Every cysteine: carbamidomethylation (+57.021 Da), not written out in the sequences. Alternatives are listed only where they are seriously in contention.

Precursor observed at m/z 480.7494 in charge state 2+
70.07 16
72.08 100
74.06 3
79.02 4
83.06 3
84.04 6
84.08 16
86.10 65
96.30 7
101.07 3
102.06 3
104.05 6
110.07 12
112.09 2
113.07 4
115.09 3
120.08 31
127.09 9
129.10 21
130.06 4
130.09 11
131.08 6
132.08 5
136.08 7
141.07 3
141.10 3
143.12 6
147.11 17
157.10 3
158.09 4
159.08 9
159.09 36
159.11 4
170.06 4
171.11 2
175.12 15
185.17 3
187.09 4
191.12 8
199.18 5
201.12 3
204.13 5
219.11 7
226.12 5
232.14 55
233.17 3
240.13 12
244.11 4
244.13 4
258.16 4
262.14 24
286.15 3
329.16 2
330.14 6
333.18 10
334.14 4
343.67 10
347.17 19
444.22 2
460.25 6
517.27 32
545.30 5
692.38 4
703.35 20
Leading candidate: ASVWGIN[Deamidated]GR, 99%
Mods: deamidation on N7
Chemical formula: C42H65N13O13
Monoisotopic mass: 959.4825 Da
Precursor error: +1.8 ppm
Intensity explained: 59%
Cleavages seen: 7 of 8
From protein: Cell division protein FtsP (ftsP, P26648)
Stretches of unproven order: A1-S2
Fragment assignments:
immonium V	72.08
immonium L/I	86.10
immonium R-NH3	112.09
a2	131.08
b2-H2O	141.07
int GI-CO	143.12
y1-NH3	158.09
b2	159.08
immonium W	159.09
int GI	171.11
y1	175.12
y2	232.14
b3-H2O	240.13
int WG	244.11
int VW-CO	258.16
int VW	286.15
y3-H2O	329.16
y3-NH3	330.14
y6-NH3^2	343.67
y3	347.17
b4	444.22
y4	460.25
y5	517.27
y6	703.35

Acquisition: Sample: Escherichia coli. The sample was digested using trypsin. Instrument: Q Exactive (fragmentation by HCD).